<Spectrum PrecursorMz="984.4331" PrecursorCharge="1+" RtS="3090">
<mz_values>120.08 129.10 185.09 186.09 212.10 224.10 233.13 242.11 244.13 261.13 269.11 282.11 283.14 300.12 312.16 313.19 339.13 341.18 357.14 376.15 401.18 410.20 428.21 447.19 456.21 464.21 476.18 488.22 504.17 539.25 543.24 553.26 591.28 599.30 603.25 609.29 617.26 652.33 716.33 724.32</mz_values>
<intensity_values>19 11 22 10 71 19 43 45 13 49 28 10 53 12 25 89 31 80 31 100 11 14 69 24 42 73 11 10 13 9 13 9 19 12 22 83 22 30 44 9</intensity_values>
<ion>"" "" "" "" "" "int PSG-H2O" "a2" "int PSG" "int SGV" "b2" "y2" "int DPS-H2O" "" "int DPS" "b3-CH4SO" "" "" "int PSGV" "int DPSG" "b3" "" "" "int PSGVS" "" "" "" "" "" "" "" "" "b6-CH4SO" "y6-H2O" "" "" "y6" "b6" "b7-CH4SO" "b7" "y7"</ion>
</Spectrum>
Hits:
1. M[Oxidation]IDPSGVSY (confidence 99%)
Modified residues: oxidation on M1 | Formula: C42H65N9O16S | Matched intensity: 57% | Bond coverage: 4 of 8

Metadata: In terms of species, the sample is from Homo sapiens. Sample conditions: extract: HLA-I bound peptides (immunoprecipitation). Was there a digestion step? No, the peptides were measured without protease treatment. Spectra were acquired by HCD fragmentation; the instrument was Orbitrap Fusion Lumos.